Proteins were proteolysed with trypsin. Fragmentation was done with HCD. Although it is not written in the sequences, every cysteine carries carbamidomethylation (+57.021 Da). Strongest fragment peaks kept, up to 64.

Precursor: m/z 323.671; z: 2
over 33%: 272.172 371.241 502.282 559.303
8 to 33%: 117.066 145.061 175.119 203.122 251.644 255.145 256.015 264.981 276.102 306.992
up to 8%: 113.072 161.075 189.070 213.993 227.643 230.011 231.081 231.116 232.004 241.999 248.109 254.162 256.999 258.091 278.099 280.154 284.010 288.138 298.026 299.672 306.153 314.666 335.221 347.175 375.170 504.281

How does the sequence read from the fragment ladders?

The precursor ion (m/z 323.671, charge 2+) has a neutral mass of 645.327 Da.

Start at 19.018 (water plus a proton) and follow the y series from the C-terminus:
y1 175.119: +156.101 = R
y2 272.172: +97.053 = P
y3 371.241: +99.069 = V
y4 502.282: +131.041 = M
y5 559.303: +57.021 = G
From the final y ion to the whole peptide (MH+): 87.03 = S

Stepping through the b ions from the N-terminus, beginning from a proton (1.007):
b2 145.061: +144.054 = a gap (could be G + S, in either order)
b3 276.102: +131.041 = M
b4 375.170: +99.068 = V
(MH+ - H2O) less the final b ion: 253.15 = a gap (could be P + R, in either order)

For the matched peptide, SGMVPR, the calculated mass is 645.327 Da.

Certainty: firm, 98%
Annotation:
117.066	a2
145.061	b2
161.075	internal-GM-CO
175.119	y1
189.070	internal-GM
203.122	internal-MV-CO
231.116	internal-MV
248.109	a3
251.644	y4 2+
254.162	y2-H2O
255.145	y2-NH3
258.091	b3-H2O
272.172	y2
276.102	b3
280.154	y5 2+
288.138	internal-GMV
314.666	precursor-H2O 2+
347.175	a4
371.241	y3
375.170	b4
502.282	y4
559.303	y5